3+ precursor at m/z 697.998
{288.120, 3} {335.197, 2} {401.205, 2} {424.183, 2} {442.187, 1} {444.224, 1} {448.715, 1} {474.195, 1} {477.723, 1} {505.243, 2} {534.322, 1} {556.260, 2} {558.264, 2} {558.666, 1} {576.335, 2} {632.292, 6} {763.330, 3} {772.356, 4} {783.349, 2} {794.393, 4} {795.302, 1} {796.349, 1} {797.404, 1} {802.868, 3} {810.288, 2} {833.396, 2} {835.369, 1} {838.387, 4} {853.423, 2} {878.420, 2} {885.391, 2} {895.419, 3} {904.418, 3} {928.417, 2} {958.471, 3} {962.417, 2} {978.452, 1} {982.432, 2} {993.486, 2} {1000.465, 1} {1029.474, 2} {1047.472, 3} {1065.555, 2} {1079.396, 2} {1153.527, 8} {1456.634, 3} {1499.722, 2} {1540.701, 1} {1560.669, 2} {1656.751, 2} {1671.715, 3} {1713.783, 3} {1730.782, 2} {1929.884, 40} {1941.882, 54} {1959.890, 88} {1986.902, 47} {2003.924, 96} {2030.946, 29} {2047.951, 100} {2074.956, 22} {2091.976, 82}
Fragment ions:
  335.20 y3
  576.34 y5
  794.39 y7
  505.24 y9++
  288.12 b3
  401.21 b4
  796.35 b7
  895.42 b8
  982.43 b9
  878.42 y8-NH3
  958.47 y17-H2O++
  1986.90 y18-H2O
  2091.98 parent
Rank 1: SAELNKEVSTNTAM[Oxidation]IQTSK + an aluminium ion in place of three protons (+23.958 Da) (site open) (uncertain)

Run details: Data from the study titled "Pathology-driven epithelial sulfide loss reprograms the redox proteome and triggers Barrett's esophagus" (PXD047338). Derived from Homo sapiens. Sample details: material: esophageal biopsy. Enzymatic digestion was performed using trypsin. Mass spectrometer: timsTOF Pro 2.